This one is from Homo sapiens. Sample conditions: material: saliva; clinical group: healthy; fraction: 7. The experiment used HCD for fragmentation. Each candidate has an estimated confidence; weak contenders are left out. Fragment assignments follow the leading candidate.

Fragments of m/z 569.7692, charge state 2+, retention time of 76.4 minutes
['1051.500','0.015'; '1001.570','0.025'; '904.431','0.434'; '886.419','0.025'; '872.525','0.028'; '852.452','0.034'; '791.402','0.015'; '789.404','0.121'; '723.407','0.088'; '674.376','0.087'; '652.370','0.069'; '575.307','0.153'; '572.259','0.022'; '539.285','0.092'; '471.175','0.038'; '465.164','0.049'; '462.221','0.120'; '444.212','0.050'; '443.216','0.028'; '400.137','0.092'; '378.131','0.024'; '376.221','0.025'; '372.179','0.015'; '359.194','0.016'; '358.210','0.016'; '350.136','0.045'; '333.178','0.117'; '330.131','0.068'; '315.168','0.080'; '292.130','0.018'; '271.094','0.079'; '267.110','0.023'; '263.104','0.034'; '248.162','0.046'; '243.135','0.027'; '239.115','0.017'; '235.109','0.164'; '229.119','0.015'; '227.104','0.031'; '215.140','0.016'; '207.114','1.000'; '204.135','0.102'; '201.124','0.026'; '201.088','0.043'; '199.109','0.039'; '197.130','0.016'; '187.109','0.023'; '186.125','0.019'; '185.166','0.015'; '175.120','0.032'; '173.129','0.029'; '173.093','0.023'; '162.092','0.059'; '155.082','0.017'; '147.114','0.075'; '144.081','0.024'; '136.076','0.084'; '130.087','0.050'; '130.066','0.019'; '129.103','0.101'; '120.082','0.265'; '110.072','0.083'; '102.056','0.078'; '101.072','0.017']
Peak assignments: y1 147.114 | y2 204.135 | y3 333.178 | y4 462.221 | y5 575.307 | y6 674.376 | y7 789.404 | y8 904.431 | y9 1051.500 | b2 235.109 | b3 350.136 | b4 465.164 | y1-H2O 129.103 | y1-NH3 130.087 | y2-H2O 186.125 | y2-NH3 187.109 | y3-H2O 315.168 | y4-H2O 444.212 | y8-H2O 886.419 | a2 207.114 | int. LE-CO 215.140 | int. LE 243.135 | int. FD 263.104 | int. DDV 330.131 | int. LEE 372.179 | int. FDD 378.131 | int. DDVL 443.216 | imm E 102.056 | imm F 120.082
Ranked matches:
1. SFDDVLEEGK (prob. 0.99)
Modified residues: none; Molecular formula: C49H75N11O20; Monoisotopic mass: 1137.5190 Da; Precursor mass error: +4.3 ppm; Cleavages seen: 9 of 9; Observed mass: 1137.524 Da; Order not fixed by the main ion series: none